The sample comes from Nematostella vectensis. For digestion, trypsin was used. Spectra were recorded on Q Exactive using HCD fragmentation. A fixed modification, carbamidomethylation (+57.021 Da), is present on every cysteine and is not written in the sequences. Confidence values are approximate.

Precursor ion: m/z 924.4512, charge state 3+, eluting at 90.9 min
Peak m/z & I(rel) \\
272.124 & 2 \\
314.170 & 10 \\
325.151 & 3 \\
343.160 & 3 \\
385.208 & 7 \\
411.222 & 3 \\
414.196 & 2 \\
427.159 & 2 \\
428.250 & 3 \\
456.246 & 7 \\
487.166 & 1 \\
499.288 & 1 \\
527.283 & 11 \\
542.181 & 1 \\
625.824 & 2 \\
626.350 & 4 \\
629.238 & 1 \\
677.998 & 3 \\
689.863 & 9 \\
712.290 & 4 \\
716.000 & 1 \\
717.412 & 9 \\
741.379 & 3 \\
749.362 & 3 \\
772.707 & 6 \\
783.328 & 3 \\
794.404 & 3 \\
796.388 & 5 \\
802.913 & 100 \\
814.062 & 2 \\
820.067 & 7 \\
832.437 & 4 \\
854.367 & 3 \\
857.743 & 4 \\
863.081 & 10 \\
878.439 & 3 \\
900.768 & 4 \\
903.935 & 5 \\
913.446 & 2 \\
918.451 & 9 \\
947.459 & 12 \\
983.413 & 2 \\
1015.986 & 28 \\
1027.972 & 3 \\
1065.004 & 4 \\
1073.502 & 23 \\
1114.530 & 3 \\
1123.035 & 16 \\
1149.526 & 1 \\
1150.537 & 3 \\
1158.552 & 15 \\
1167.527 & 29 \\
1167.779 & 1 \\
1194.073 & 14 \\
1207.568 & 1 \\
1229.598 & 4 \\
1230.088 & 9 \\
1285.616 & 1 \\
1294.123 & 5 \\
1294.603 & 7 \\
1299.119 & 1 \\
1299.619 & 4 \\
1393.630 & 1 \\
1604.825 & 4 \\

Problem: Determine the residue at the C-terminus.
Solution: Arginine (R).

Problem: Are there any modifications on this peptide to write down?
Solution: Negative.

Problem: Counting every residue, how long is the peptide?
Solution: 25 residues long.

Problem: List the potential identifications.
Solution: ALEAAAVDHSSDPEKFRDDLMNIAR
Confidence: 99%

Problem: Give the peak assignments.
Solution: 802.913 = y13^2, 1167.527 = b12, 1015.986 = y17^2, 1073.502 = y18^2, 1123.035 = y19^2, 1158.552 = y20^2, 1194.073 = y21^2, 947.459 = y8, 527.283 = b6, 314.170 = b3, 863.081 = y23^3, 689.863 = y11^2, 918.451 = precursor-H2O^3, 1230.088 = y22^2 iso1, 717.412 = y6, 456.246 = b5, 820.067 = y22^3, 385.208 = b4, 1294.123 = y23^2, 903.935 = y15^2, 832.437 = y7, 1604.825 = y13, 1065.004 = y18-NH3^2, 900.768 = y24^3, 1229.598 = y22^2, 626.350 = b7, 1299.619 = b24^2 iso1, 428.250 = a5, 794.404 = y13-NH3^2, 878.439 = b9, 1114.530 = y19-NH3^2, 343.160 = EAAA internal, 741.379 = b8, 1027.972 = b19^2, 272.124 = EAA internal, 427.159 = DHSS internal, 625.824 = y10^2, 1149.526 = b12-H2O, 499.288 = a6, 1393.630 = b14, 1285.616 = y23-NH3^2, 1299.119 = b24^2